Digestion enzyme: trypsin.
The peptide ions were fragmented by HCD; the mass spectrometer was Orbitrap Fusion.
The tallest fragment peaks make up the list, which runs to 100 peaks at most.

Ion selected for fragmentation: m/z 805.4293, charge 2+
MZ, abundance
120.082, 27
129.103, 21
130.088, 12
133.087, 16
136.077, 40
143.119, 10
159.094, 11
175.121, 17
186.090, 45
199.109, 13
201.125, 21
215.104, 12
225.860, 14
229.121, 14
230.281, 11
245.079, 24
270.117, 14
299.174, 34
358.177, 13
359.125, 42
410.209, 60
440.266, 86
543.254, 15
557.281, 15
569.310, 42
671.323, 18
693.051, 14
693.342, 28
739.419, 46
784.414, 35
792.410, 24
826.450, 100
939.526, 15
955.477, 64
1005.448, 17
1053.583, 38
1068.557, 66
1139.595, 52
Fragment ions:
175.121	y1
440.266	y4
569.310	y5
739.419	y7
826.450	y8
1053.583	y10
410.209	b4
557.281	b5
671.323	b6
784.414	b7
186.090	internal GQ
201.125	internal LS
299.174	internal LGQ
120.082	imm F
Shortlist: {"(-17.03)-QLGQFNLSGIEPAPR": 0.99}
Modifications: cyclisation to pyroglutamate on the N-terminus | Elemental formula: C72H112N20O22 | Theoretical neutral mass: 1608.8260 Da | Error: +11.2 ppm | Intensity explained: 51% | Bonds covered: 8 of 14 | Order taken from the database: Q1-Q4, G9-I10, P12-P14
Probably mixed in: DENLALYVENQFR (2+), giving b2 245.079, b3 359.125, y5 693.342, y6 792.410, y7 955.477, y8 1068.557, y9 1139.595